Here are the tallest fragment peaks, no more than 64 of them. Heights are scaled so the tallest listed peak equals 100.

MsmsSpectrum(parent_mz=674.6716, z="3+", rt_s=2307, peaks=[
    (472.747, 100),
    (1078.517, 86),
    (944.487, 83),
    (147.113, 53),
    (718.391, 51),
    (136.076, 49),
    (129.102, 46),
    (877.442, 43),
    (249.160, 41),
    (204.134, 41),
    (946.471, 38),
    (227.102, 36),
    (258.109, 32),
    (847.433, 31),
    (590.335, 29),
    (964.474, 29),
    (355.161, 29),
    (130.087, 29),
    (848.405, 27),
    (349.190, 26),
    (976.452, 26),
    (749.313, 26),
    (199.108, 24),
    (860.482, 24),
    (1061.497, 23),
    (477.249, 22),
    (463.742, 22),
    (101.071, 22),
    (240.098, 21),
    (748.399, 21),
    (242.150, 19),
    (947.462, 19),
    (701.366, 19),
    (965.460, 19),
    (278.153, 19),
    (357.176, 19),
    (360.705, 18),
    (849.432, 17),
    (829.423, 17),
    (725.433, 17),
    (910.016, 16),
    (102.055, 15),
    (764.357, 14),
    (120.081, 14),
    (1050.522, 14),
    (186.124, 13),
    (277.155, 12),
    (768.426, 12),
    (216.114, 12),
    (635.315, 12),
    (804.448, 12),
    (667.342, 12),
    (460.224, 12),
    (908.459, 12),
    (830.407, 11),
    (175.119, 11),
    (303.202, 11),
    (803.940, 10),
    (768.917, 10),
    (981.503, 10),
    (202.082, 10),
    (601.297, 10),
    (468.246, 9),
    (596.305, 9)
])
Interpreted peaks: y1 147.113; y2 278.153; y3 349.190; y4 477.249; y5 590.335; y6 718.391; y7 847.433; y8 944.487; y8^2 472.747; b2 277.155; b5 635.315; b6 748.399; b7 877.442; b8 964.474; b9 1078.517; y1-H2O 129.102; y1-NH3 130.087; y4-NH3 460.224; y6-NH3 701.366; y7-H2O 829.423; y7-NH3 830.407; y8-H2O^2 463.742; b8-H2O 946.471; b9-NH3 1061.497; a2 249.160; a9 1050.522; int. PE-CO 199.108; int. SN 202.082; int. PE 227.102; int. EQ-H2O 240.098; int. QL 242.150; int. EQ 258.109; int. PEQ 355.161; int. PEQL 468.246; int. PEQLQ 596.305; int. PEQLQA 667.342; imm Q 101.071; imm E 102.055; imm Y 136.076
Assignment: LYDRSLESNPEQLQAMK
Estimated probability: 0.99
Precursor error: +2.1 ppm; Taxon: Mus musculus; Precursor neutral mass: 2020.993 Da

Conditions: Species listed for the study: Homo sapiens and Mus musculus. Recorded for this sample: strain: AsPC-1 (pancreatic cancer cell line); material: exosomes from cell culture supernatant; extract: sequential ultracentrifugation, tryptic digest. Protease: trypsin. Fragmentation: HCD.